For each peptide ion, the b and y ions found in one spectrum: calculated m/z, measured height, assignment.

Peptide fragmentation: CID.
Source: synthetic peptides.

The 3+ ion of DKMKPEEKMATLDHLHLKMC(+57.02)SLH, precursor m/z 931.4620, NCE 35
1145.561: I = 100 <y19++>
1319.155: I = 46 <b22++>
1025.502: I = 18 <y8>
1275.645: I = 18 <y10>
638.326: I = 17 <y10++>
1209.608: I = 17 <y20++>
888.443: I = 16 <y7>
1097.034: I = 15 <y18++>
884.442: I = 14 <b15++>
1009.514: I = 13 <b17++>
903.944: I = 12 <y15++>
1275.128: I = 12 <y21++>
775.359: I = 11 <y6>
503.265: I = 9 <b4>
1517.734: I = 9 <b13>
647.264: I = 8 <y5>
1032.513: I = 8 <y17++>
858.403: I = 7 <b7>
1138.586: I = 7 <y9>
375.170: I = 6 <b3>
952.971: I = 6 <b16++>
1073.561: I = 6 <b18++>
1188.575: I = 6 <b10>
759.371: I = 5 <b13++>
827.900: I = 5 <b14++>
967.992: I = 5 <y16++>
1402.707: I = 5 <b12>
1262.613: I = 4 <b21++>
729.360: I = 3 <b6>
1289.623: I = 3 <b11>
1339.176: I = 3 <y22++>
356.193: I = 2 <y3>
388.183: I = 2 <y6++>
513.255: I = 2 <y8++>
516.224: I = 2 <y4>
569.797: I = 2 <y9++>
600.317: I = 2 <b5>
701.857: I = 2 <b12++>
752.382: I = 2 <y12++>
802.905: I = 2 <y13++>
986.498: I = 2 <b8>
1117.538: I = 2 <b9>
1390.672: I = 2 <y11>
1604.804: I = 2 <y13>
645.315: I = 1 <b11++>
838.424: I = 1 <y14++>

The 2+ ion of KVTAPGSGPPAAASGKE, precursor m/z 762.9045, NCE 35
1125.553: I = 100 <y13>
563.280: I = 20 <y13++>
400.255: I = 18 <b4>
1105.600: I = 18 <b13>
1297.638: I = 17 <y15>
827.426: I = 16 <y9>
698.383: I = 15 <b8>
1034.563: I = 13 <b12>
884.447: I = 12 <y10>
1196.591: I = 12 <y14>
689.378: I = 11 <b16++>
1192.632: I = 11 <b14>
963.526: I = 9 <b11>
1249.654: I = 9 <b15>
420.209: I = 8 <y4>
1028.501: I = 8 <y12>
491.246: I = 7 <y5>
562.283: I = 7 <y6>
554.330: I = 6 <b6>
641.362: I = 6 <b7>
971.479: I = 6 <y11>
598.799: I = 5 <y14++>
730.373: I = 5 <y8>
1396.707: I = 4 <y16>
329.218: I = 3 <b3>
333.177: I = 3 <y3>
228.171: I = 2 <b2>
276.155: I = 2 <y2>
625.330: I = 2 <b15++>
633.320: I = 2 <y7>
649.323: I = 2 <y15++>
596.820: I = 1 <b14++>
795.436: I = 1 <b9>

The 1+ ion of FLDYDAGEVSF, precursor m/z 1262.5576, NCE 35
1010.447: I = 100 <b9>
1097.479: I = 78 <b10>
911.378: I = 43 <b8>
725.314: I = 8 <b6>
782.336: I = 7 <b7>
887.378: I = 7 <y8>
1115.489: I = 7 <y10>
654.277: I = 6 <b5>
609.288: I = 4 <y6>
724.315: I = 3 <y7>
1002.405: I = 2 <y9>
539.250: I = 1 <b4>

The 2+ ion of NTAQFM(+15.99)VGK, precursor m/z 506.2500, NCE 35
796.402: I = 100 <y7>
725.365: I = 57 <y6>
216.098: I = 56 <b2>
597.307: I = 39 <y5>
449.229: I = 15 <y8++>
204.134: I = 14 <y2>
287.135: I = 14 <b3>
303.203: I = 14 <y3>
450.238: I = 14 <y4>
808.366: I = 14 <b7>
415.194: I = 12 <b4>
709.297: I = 11 <b6>
398.705: I = 10 <y7++>
865.387: I = 7 <b8>
562.262: I = 5 <b5>
225.623: I = 3 <y4++>
147.113: I = 2 <y1>
363.186: I = 2 <y6++>
897.450: I = 1 <y8>

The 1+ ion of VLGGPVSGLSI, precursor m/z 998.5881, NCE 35
780.461: I = 100 <b9>
786.436: I = 49 <y9>
867.493: I = 47 <b10>
523.324: I = 31 <b6>
672.393: I = 31 <y7>
667.377: I = 22 <b8>
729.414: I = 22 <y8>
610.356: I = 13 <b7>
424.255: I = 11 <b5>
476.271: I = 8 <y5>
899.520: I = 5 <y10>
575.340: I = 3 <y6>
327.203: I = 2 <b4>

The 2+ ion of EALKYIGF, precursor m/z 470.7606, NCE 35
223.108: I = 100 <y2>
499.255: I = 49 <y4>
166.086: I = 41 <y1>
627.350: I = 22 <y5>
442.266: I = 17 <b4>
775.435: I = 15 <b7>
336.192: I = 14 <y3>
388.221: I = 11 <b7++>
740.434: I = 9 <y6>
370.721: I = 6 <y6++>
718.413: I = 5 <b6>
201.087: I = 2 <b2>
303.168: I = 2 <b5++>
314.171: I = 2 <b3>
406.239: I = 2 <y7++>
605.329: I = 2 <b5>

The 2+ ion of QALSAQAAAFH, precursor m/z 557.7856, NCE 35
374.182: I = 100 <y3>
802.384: I = 81 <y8>
516.257: I = 80 <y5>
644.315: I = 75 <y6>
715.352: I = 59 <y7>
445.219: I = 58 <y4>
915.468: I = 37 <y9>
458.238: I = 29 <y9++>
313.187: I = 28 <b3>
303.145: I = 26 <y2>
741.389: I = 17 <b8>
401.696: I = 13 <y8++>
200.103: I = 12 <b2>
471.256: I = 10 <b5>
400.219: I = 8 <b4>
599.315: I = 6 <b6>
959.495: I = 6 <b10>
358.180: I = 5 <y7++>
670.352: I = 5 <b7>
812.426: I = 5 <b9>
322.661: I = 3 <y6++>
986.505: I = 2 <y10>
156.077: I = 1 <y1>
493.756: I = 1 <y10++>

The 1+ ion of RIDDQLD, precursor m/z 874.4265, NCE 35
500.246: I = 100 <b4>
741.389: I = 71 <b6>
385.219: I = 24 <b3>
628.305: I = 11 <b5>
270.192: I = 3 <b2>
718.325: I = 2 <y6>
490.214: I = 1 <y4>

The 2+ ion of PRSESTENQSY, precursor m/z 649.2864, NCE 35
640.257: I = 100 <y5>
558.749: I = 79 <b10++>
515.233: I = 65 <b9++>
787.358: I = 51 <b7>
1029.460: I = 42 <b9>
901.401: I = 24 <b8>
269.113: I = 20 <y2>
470.236: I = 20 <b4>
557.268: I = 19 <b5>
511.215: I = 9 <y4>
254.161: I = 8 <b2>
451.204: I = 8 <b8++>
658.315: I = 8 <b6>
741.305: I = 6 <y6>
397.172: I = 5 <y3>
600.760: I = 5 <y10++>
828.337: I = 5 <y7>
341.193: I = 3 <b3>
1044.412: I = 3 <y9>
1116.492: I = 3 <b10>
957.380: I = 2 <y8>
394.183: I = 1 <b7++>

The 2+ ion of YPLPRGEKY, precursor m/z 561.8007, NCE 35
480.269: I = 100 <y8++>
471.260: I = 87 <b4>
749.394: I = 63 <y6>
862.478: I = 26 <y7>
431.743: I = 21 <y7++>
261.123: I = 18 <b2>
813.425: I = 15 <b7>
374.207: I = 12 <b3>
941.520: I = 9 <b8>
959.531: I = 8 <y8>
182.081: I = 5 <y1>
310.176: I = 5 <y2>
375.201: I = 4 <y6++>
407.216: I = 2 <b7++>
496.240: I = 2 <y4>
627.361: I = 2 <b5>
652.341: I = 2 <y5>

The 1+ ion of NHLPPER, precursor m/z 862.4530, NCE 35
498.267: I = 100 <y4>
365.193: I = 49 <b3>
688.341: I = 45 <b6>
748.410: I = 35 <y6>
611.351: I = 34 <y5>
401.214: I = 14 <y3>
252.109: I = 6 <b2>
462.246: I = 4 <b4>
304.162: I = 1 <y2>
559.299: I = 1 <b5>

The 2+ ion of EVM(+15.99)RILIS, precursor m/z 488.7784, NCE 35
436.257: I = 100 <b7++>
758.423: I = 33 <b6>
379.715: I = 21 <b6++>
219.134: I = 18 <y2>
645.339: I = 5 <b5>
748.439: I = 4 <y6>
871.507: I = 4 <b7>
424.257: I = 3 <y7++>
601.403: I = 3 <y5>
229.118: I = 2 <b2>
332.218: I = 2 <y3>
376.154: I = 2 <b3>
445.302: I = 2 <y4>
374.723: I = 1 <y6++>
532.255: I = 1 <b4>

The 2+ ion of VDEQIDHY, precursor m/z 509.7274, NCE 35
804.352: I = 100 <y6>
434.167: I = 82 <y3>
547.251: I = 77 <y4>
215.103: I = 53 <b2>
919.379: I = 41 <y7>
675.310: I = 40 <y5>
472.204: I = 24 <b4>
585.288: I = 24 <b5>
344.145: I = 18 <b3>
319.140: I = 17 <y2>
402.680: I = 15 <y6++>
837.374: I = 13 <b7>
419.190: I = 8 <b7++>
182.081: I = 7 <y1>
700.315: I = 7 <b6>
460.193: I = 5 <y7++>